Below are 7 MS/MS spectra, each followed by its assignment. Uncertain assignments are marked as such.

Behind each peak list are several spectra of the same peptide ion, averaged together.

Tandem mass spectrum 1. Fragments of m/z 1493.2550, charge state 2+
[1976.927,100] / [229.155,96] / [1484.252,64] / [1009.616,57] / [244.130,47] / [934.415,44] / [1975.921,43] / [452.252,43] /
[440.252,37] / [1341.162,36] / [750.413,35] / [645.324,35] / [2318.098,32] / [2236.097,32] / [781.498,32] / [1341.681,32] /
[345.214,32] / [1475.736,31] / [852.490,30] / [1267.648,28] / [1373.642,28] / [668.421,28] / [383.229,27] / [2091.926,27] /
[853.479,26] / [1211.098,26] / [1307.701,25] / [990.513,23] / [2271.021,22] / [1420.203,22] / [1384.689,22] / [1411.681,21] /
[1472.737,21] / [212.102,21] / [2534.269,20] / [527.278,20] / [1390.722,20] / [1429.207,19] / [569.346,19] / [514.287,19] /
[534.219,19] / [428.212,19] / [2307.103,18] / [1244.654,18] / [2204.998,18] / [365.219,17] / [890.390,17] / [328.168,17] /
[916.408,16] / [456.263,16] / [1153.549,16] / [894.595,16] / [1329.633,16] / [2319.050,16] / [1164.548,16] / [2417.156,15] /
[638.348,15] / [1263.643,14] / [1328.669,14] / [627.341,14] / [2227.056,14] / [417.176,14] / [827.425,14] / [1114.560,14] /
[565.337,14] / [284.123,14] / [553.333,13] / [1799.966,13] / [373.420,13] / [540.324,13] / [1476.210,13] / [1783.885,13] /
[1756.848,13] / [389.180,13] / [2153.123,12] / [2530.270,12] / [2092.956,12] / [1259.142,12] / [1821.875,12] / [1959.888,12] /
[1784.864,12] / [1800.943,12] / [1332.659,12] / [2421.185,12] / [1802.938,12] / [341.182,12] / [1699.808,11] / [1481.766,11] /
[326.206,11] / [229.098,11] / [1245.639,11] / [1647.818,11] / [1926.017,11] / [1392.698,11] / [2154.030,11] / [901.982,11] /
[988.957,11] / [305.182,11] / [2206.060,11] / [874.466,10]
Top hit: KPMVLVILDGYGYREEQ(+0.98)QDNAIFSAK
Match confidence: 0.50
Other contenders: KPMVLVILDGYGYREEQQ(+0.98)DNAIFSAK (0.40); KPMVLVILDGYGYREEQQDN(+0.98)AIFSAK (0.05)
These differ only in where the modification sits.
Taxon: Escherichia coli
Assigned peaks under the best match:
m/z 305.18: y_3
m/z 452.25: y_4
m/z 565.34: y_5
m/z 750.41: y_7
m/z 1699.81: y_14
m/z 1756.85: y_15
m/z 1976.93: y_17
m/z 988.96: y_17(2+)
m/z 2091.93: y_18
m/z 2205.00: y_19
m/z 2318.10: y_20
m/z 2417.16: y_21
m/z 2530.27: y_22
m/z 1429.21: y_25(2+)
m/z 456.26: b_4
m/z 569.35: b_5
m/z 668.42: b_6
m/z 781.50: b_7
m/z 894.60: b_8
m/z 1009.62: b_9
m/z 2236.10: b_19
m/z 2421.19: b_21
m/z 1211.10: b_21(2+)
m/z 2534.27: b_22
m/z 1267.65: b_22(2+)
m/z 1341.16: b_23(2+)
m/z 1384.69: b_24(2+)
m/z 1420.20: b_25(2+)
m/z 1959.89: y_17-NH3
m/z 1259.14: b_22-NH3(2+)
m/z 1332.66: b_23-NH3(2+)
m/z 1411.68: b_25-NH3(2+)
m/z 1484.25: parent-H2O(2+)
m/z 229.10: int. PM
m/z 328.17: int. PMV
m/z 540.32: int. PMVLV
m/z 1341.68: b_23(2+) isotope
m/z 2092.96: y_18 isotope

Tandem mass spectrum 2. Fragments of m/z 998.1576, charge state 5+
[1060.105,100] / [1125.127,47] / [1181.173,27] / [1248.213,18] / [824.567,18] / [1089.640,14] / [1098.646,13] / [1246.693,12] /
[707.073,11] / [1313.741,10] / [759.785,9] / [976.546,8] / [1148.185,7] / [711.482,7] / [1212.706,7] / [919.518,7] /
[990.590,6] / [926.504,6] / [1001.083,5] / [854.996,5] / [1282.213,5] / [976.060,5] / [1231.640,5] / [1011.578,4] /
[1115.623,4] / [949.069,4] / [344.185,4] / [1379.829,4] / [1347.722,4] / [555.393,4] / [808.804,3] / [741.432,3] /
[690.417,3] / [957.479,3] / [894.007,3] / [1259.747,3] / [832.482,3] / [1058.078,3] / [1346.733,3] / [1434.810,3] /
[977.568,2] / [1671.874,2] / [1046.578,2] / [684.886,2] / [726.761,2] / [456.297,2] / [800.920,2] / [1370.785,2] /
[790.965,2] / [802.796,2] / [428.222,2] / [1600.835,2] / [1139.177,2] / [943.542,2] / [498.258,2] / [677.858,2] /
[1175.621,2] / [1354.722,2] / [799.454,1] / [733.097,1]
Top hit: KLTLVGVIPESLEPHIGLTPTVEAMIEPALEQVLAALRESGVEAIPR
Match confidence: 0.90
PTMs: none
Explained intensity: 73%
Bond coverage: 19 of 46
Taxon: Escherichia coli
Stretches of unproven order: K1-V5, G6-V7, P9-E13, P14-L18, T19-T21, I26-E27, V33-L34, A35-S40, G41-E43, A44-R47
Assigned peaks:
m/z 456.30: y_4
m/z 741.43: y_7
m/z 684.89: y_13(2+)
m/z 790.97: y_15(2+)
m/z 855.00: y_16(2+)
m/z 919.52: y_17(2+)
m/z 976.06: y_18(2+)
m/z 1011.58: y_19(2+)
m/z 1060.11: y_20(2+)
m/z 707.07: y_20(3+)
m/z 1181.17: y_22(2+)
m/z 1246.69: y_23(2+)
m/z 1282.21: y_24(2+)
m/z 1346.73: y_25(2+)
m/z 555.39: b_5
m/z 711.48: b_7
m/z 824.57: b_8
m/z 1379.83: b_13
m/z 690.42: b_13(2+)
m/z 949.07: b_18(2+)
m/z 1098.65: b_21(2+)
m/z 1148.19: b_22(2+)
m/z 1212.71: b_23(2+)
m/z 808.80: b_23(3+)
m/z 1248.21: b_24(2+)
m/z 832.48: b_24(3+)
m/z 1313.74: b_25(2+)
m/z 1434.81: b_27(2+)
m/z 1115.62: y_21-H2O(2+)
m/z 990.59: b_19-H2O(2+)
m/z 1089.64: b_21-H2O(2+)
m/z 1139.18: b_22-H2O(2+)
m/z 498.26: int. PTVEA
m/z 976.55: y_18(2+) isotope

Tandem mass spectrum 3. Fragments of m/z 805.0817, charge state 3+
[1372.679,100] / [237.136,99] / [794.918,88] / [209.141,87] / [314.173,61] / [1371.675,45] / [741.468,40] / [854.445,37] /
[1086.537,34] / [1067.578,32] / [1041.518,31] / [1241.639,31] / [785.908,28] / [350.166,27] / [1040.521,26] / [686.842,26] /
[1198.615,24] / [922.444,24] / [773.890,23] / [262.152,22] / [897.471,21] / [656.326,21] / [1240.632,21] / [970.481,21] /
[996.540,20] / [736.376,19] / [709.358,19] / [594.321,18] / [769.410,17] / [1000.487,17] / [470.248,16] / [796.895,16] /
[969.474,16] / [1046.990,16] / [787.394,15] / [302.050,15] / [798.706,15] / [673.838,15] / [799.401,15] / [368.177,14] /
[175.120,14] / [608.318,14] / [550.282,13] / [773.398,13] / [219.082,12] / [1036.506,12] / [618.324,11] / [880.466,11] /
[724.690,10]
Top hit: KITAGVHAENGHMAVQLWHTGR
Match confidence: 0.99
PTMs: none
Explained intensity: 23%
Bond coverage: 11 of 21
Taxon: Escherichia coli
Stretches of unproven order: K1-I2, T3-A4, G5-V6, H7-H12, H19-G21
Assigned peaks:
m/z 175.12: y_1
m/z 470.25: y_4
m/z 656.33: y_5
m/z 769.41: y_6
m/z 897.47: y_7
m/z 996.54: y_8
m/z 1067.58: y_9
m/z 1198.62: y_10
m/z 922.44: y_16(2+)
m/z 1000.49: y_18(2+)
m/z 1086.54: y_20(2+)
m/z 724.69: y_20(3+)
m/z 608.32: b_12(2+)
m/z 673.84: b_13(2+)
m/z 709.36: b_14(2+)
m/z 799.40: parent-NH3(3+)

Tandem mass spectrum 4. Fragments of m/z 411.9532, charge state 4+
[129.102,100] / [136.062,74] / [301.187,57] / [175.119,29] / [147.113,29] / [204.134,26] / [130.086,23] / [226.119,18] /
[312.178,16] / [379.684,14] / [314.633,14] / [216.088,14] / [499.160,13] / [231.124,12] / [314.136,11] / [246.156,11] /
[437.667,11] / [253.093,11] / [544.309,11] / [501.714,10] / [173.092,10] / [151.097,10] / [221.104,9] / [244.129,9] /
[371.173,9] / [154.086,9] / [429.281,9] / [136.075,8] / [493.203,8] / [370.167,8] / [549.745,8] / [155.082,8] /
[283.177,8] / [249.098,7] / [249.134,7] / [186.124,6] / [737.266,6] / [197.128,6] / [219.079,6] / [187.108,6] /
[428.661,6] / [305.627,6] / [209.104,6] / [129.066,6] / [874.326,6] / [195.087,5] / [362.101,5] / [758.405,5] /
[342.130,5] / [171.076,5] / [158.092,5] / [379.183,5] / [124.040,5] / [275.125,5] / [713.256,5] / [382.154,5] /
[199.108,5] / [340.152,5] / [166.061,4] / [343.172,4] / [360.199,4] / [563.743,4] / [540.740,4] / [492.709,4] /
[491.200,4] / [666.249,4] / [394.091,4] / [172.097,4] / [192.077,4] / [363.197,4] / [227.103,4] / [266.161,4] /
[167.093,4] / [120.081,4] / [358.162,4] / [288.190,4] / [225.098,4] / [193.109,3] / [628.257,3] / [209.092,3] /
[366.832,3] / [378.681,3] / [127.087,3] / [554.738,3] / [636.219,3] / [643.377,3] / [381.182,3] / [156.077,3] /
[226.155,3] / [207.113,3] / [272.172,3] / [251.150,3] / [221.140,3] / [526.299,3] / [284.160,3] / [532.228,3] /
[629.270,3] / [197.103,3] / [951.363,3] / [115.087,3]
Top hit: KHTHHDMDVDKPGK
Match confidence: 0.99
PTMs: none
Explained intensity: 41%
Bond coverage: 10 of 13
Taxon: Escherichia coli
Stretches of unproven order: K1-H2, T3-H4, H5-D6
Assigned peaks:
m/z 147.11: y_1
m/z 204.13: y_2
m/z 301.19: y_3
m/z 151.10: y_3(2+)
m/z 429.28: y_4
m/z 544.31: y_5
m/z 643.38: y_6
m/z 758.41: y_7
m/z 381.18: y_10(3+)
m/z 266.16: b_2
m/z 378.68: b_6(2+)
m/z 501.71: b_8(2+)
m/z 129.10: y_1-H2O
m/z 130.09: y_1-NH3
m/z 186.12: y_2-H2O
m/z 187.11: y_2-NH3
m/z 283.18: y_3-H2O
m/z 284.16: y_3-NH3
m/z 526.30: y_5-H2O
m/z 249.13: b_2-NH3
m/z 370.17: b_6-NH3(2+)
m/z 492.71: b_8-H2O(2+)
m/z 493.20: b_8-NH3(2+)
m/z 362.10: int. DMD
m/z 491.20: int. THHD
m/z 499.16: int. HDMD

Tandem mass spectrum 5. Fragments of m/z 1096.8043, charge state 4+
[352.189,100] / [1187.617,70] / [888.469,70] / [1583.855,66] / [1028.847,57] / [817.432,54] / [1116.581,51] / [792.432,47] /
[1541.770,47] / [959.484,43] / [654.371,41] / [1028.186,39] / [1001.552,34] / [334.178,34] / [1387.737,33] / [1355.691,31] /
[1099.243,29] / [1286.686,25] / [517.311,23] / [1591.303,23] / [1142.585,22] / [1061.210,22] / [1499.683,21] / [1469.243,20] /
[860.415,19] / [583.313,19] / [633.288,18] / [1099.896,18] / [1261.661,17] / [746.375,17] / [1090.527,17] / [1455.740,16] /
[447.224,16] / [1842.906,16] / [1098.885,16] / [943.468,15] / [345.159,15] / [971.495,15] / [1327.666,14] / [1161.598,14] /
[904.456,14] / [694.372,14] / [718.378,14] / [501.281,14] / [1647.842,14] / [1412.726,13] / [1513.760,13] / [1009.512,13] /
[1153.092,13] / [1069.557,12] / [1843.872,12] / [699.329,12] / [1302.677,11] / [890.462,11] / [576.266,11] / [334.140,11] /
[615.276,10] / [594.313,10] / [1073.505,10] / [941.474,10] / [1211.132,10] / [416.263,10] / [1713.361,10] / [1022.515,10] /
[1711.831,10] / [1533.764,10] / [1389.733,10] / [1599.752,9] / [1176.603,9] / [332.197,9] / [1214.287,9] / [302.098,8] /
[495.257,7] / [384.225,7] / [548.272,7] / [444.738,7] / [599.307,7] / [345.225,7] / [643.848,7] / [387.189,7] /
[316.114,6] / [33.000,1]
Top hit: LFADEGLNVMLVGDSLGMTVQGHDSTLPVTVADIAYHTAAVR
Match confidence: 0.99
PTMs: none
Explained intensity: 68%
Bond coverage: 27 of 41
Taxon: Escherichia coli
Stretches of unproven order: L1-A3, G13-D14, S15-L16, G17-M18, Q21-L27, P28-V29, A40-R42
Assigned peaks:
m/z 345.23: y_3
m/z 416.26: y_4
m/z 517.31: y_5
m/z 654.37: y_6
m/z 817.43: y_7
m/z 888.47: y_8
m/z 444.74: y_8(2+)
m/z 1001.55: y_9
m/z 501.28: y_9(2+)
m/z 1116.58: y_10
m/z 1187.62: y_11
m/z 594.31: y_11(2+)
m/z 1286.69: y_12
m/z 643.85: y_12(2+)
m/z 1387.74: y_13
m/z 694.37: y_13(2+)
m/z 1583.86: y_15
m/z 792.43: y_15(2+)
m/z 1161.60: y_22(2+)
m/z 1211.13: y_23(2+)
m/z 1261.66: y_24(2+)
m/z 1355.69: y_26(2+)
m/z 1455.74: y_28(2+)
m/z 1541.77: y_30(2+)
m/z 1028.19: y_30(3+)
m/z 1591.30: y_31(2+)
m/z 1061.21: y_31(3+)
m/z 1647.84: y_32(2+)
m/z 1713.36: y_33(2+)
m/z 1142.59: y_33(3+)
m/z 332.20: b_3
m/z 447.22: b_4
m/z 576.27: b_5
m/z 633.29: b_6
m/z 746.38: b_7
m/z 860.42: b_8
m/z 959.48: b_9
m/z 1090.53: b_10
m/z 1302.68: b_12
m/z 1153.09: y_22-NH3(2+)
m/z 615.28: b_6-H2O
m/z 941.47: b_9-H2O
m/z 1073.51: b_10-NH3
m/z 548.27: a_5
m/z 718.38: a_7
m/z 302.10: int. DEG
m/z 316.11: int. ADE
m/z 334.14: int. FAD
m/z 345.16: int. NVM
m/z 384.23: int. GLNV
m/z 387.19: int. TVAD
m/z 583.31: int. PVTVAD

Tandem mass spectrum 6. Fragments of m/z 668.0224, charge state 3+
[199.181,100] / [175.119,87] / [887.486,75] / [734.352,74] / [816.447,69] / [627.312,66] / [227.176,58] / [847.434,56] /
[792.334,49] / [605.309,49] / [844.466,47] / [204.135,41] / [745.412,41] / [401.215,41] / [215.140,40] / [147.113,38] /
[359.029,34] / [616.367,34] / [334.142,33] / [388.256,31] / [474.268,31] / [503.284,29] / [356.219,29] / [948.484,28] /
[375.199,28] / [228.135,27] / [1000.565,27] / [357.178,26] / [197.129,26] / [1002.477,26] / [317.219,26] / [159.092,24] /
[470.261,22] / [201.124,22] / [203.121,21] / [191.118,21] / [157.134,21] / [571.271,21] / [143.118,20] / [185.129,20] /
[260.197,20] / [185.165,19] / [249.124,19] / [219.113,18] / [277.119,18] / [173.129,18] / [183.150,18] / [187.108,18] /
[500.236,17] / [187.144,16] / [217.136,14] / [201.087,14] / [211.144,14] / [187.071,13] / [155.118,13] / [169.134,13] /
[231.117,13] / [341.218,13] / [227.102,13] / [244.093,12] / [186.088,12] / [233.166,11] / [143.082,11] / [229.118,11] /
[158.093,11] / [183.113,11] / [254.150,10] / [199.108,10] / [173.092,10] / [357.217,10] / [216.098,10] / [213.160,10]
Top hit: LLELQGIAN(+0.98)TTLEMVAER
Match confidence: 0.99
PTMs: deamidation on N9
Explained intensity: 29%
Bond coverage: 9 of 17
Taxon: Escherichia coli
Stretches of unproven order: L4-T10, A16-E17
Assigned peaks:
m/z 175.12: y_1
m/z 375.20: y_3
m/z 474.27: y_4
m/z 605.31: y_5
m/z 734.35: y_6
m/z 847.43: y_7
m/z 948.48: y_8
m/z 227.18: b_2
m/z 356.22: b_3
m/z 158.09: y_1-NH3
m/z 199.18: a_2
m/z 357.18: int. GIAN(+0.98)
m/z 357.22: b_3 isotope

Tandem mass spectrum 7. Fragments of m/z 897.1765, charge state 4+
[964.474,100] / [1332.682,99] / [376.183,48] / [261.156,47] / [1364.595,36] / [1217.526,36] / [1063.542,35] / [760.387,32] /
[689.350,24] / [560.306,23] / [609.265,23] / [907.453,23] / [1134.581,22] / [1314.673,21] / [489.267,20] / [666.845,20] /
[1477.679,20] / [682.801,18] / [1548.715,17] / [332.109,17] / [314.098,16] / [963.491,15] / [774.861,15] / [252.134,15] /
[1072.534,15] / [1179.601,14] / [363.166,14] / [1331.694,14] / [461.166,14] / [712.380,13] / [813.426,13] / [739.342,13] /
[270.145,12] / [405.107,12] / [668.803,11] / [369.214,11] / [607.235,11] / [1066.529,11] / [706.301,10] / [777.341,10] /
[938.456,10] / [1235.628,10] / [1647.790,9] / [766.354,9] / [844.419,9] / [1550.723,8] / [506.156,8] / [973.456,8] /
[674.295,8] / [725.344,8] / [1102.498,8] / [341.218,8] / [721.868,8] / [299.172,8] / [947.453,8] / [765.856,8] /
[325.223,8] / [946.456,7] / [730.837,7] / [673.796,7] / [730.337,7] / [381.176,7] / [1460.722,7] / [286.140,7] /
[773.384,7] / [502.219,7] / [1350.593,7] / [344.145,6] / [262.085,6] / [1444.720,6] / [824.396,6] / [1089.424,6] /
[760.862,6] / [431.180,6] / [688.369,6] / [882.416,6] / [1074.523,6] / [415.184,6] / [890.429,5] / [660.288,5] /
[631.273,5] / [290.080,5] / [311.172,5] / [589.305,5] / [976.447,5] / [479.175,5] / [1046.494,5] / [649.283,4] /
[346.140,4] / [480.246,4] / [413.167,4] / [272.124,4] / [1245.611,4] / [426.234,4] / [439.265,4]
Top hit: KPVNSWTC(+57.02)EDFLAVDESFQPTAVGFAEALN(+0.98)NK
Match confidence: 0.85
Other contenders: KPVNSWTC(+57.02)EDFLAVDESFQPTAVGFAEALNN(+0.98)K (0.15)
These differ only in where the modification sits.
PTMs: carbamidomethylation on C8 and deamidation on N30
Explained intensity: 77%
Bond coverage: 23 of 31
Taxon: Escherichia coli
Stretches of unproven order: K1-V3, S5-W6, D15-Q19, N31-K32
Assigned peaks under the best match:
m/z 261.16: y_2
m/z 376.18: y_3
m/z 489.27: y_4
m/z 560.31: y_5
m/z 689.35: y_6
m/z 760.39: y_7
m/z 907.45: y_8
m/z 964.47: y_9
m/z 1063.54: y_10
m/z 1134.58: y_11
m/z 1235.63: y_12
m/z 1332.68: y_13
m/z 666.85: y_13(2+)
m/z 325.22: b_3
m/z 439.27: b_4
m/z 712.38: b_6
m/z 813.43: b_7
m/z 973.46: b_8
m/z 1102.50: b_9
m/z 1217.53: b_10
m/z 609.27: b_10(2+)
m/z 1364.60: b_11
m/z 682.80: b_11(2+)
m/z 1477.68: b_12
m/z 739.34: b_12(2+)
m/z 1548.72: b_13
m/z 774.86: b_13(2+)
m/z 1647.79: b_14
m/z 824.40: b_14(2+)
m/z 890.43: y_8-NH3
m/z 947.45: y_9-NH3
m/z 1314.67: y_13-H2O
m/z 721.87: y_14-H2O(2+)
m/z 673.80: b_11-H2O(2+)
m/z 730.34: b_12-H2O(2+)
m/z 730.84: b_12-NH3(2+)
m/z 765.86: b_13-H2O(2+)
m/z 766.35: b_13-NH3(2+)
m/z 252.13: int. PTA-H2O
m/z 262.09: int. TC(+57.02)
m/z 270.15: int. PTA
m/z 272.12: int. AEA
m/z 286.14: int. AVD
m/z 290.08: int. C(+57.02)E
m/z 311.17: int. PVN
m/z 314.10: int. DES-H2O
m/z 332.11: int. DES
m/z 344.15: int. VDE
m/z 363.17: int. SFQ
m/z 369.21: int. PTAV
m/z 405.11: int. C(+57.02)ED
m/z 415.18: int. AVDE
m/z 426.23: int. PTAVG
m/z 431.18: int. VDES
m/z 479.18: int. DESF
m/z 506.16: int. TC(+57.02)ED
m/z 674.30: b_11-H2O(2+) isotope

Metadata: The material is from Escherichia coli. Ion dissociation was performed by HCD.